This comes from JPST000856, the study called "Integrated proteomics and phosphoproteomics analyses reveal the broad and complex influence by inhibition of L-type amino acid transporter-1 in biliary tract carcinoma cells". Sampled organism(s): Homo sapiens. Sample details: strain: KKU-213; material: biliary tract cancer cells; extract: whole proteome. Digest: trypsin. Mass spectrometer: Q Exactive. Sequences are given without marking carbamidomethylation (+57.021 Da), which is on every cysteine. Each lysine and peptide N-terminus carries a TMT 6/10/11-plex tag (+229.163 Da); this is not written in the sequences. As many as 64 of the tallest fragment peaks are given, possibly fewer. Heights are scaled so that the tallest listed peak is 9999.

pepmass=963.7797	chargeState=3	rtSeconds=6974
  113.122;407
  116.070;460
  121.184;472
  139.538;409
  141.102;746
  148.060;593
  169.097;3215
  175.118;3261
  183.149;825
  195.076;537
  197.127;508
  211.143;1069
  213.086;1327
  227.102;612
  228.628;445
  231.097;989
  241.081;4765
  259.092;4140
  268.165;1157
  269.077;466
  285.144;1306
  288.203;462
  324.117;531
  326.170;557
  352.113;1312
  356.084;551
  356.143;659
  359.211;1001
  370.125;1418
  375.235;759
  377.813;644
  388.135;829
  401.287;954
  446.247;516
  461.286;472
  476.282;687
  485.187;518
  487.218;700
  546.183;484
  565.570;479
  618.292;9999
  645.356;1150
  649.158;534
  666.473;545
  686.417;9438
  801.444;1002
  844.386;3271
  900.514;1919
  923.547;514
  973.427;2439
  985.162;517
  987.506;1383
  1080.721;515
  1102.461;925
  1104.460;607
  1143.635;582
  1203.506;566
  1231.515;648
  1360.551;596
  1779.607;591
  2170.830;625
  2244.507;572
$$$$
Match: ESGDPEEEEEEEEELVDPLTTVR 0.99
Modifications: only the fixed ones
Formula: C117[13C]4H190N27[15N]O53
Calculated mass: 2888.3138 Da
Precursor error: +1.2 ppm
Matched intensity: 68%
Neutral mass: 2888.317 Da
Cleavage: one end was not made by the enzyme
Fragment ions: {"y1": 175.118, "int PL-CO": 183.149, "int PL": 211.143, "int DP": 213.086, "int PE": 227.102, "int EE-CO": 231.097, "int EE-H2O": 241.081, "int EE": 259.092, "int DPL": 326.170, "int PEE": 356.143, "b1": 359.211, "int EEE-H2O": 370.125, "y3": 375.235, "int EEE": 388.135, "b2": 446.247, "y4": 476.282, "int PEEE": 485.187, "b4": 618.292, "y6": 686.417, "y7": 801.444, "b6": 844.386, "y8": 900.514, "b7": 973.427, "b8": 1102.461, "b9": 1231.515, "b10": 1360.551}